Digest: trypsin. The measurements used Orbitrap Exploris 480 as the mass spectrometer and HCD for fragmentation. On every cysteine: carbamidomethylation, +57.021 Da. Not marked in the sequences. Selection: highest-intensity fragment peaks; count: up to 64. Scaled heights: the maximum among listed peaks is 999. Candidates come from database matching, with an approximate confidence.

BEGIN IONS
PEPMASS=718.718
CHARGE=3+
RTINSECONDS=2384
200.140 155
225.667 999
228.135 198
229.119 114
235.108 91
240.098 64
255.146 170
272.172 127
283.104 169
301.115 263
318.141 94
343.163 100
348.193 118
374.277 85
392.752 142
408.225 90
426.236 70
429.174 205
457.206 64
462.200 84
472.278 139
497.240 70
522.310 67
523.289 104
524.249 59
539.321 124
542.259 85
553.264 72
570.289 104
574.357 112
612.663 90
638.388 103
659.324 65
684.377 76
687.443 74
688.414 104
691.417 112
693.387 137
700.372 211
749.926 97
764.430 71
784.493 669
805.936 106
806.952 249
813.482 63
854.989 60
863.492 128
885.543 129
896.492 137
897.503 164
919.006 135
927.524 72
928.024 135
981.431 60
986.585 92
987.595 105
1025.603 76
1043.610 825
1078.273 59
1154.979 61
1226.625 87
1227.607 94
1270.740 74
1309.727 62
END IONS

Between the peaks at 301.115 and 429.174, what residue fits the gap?
Spacing 128.059 -> glutamine (Q), residue mass 128.059.

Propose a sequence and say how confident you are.
- DGQQLNLDNIGTTPLAEKVK (prob. 99%)

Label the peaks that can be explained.
200.140: int LN-CO; 228.135: int LN; 229.119: int LD; 283.104: b3-H2O; 301.115: b3; 343.163: int NLD; 374.277: y3; 392.752: y7²⁺; 429.174: b4; 457.206: int NLDN; 522.310: y10²⁺; 524.249: b5-H2O; 539.321: int PLAEK; 542.259: b5; 574.357: y5; 638.388: int PLAEKV; 684.377: y13-H2O²⁺; 687.443: y6; 693.387: y13²⁺; 749.926: y14²⁺; 784.493: y7; 806.952: y15²⁺; 863.492: y16²⁺; 885.543: y8; 919.006: y17-NH3²⁺; 927.524: y17²⁺; 928.024: y17²⁺ iso1; 981.431: b9-NH3; 986.585: y9; 987.595: y9 iso1; 1025.603: y10-H2O; 1043.610: y10; 1270.740: y12

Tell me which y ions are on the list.
y3, y5, y6, y7, y8, y9, y10, y12, y13, y14, y15, y16 and y17.

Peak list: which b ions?
b3, b4 and b5.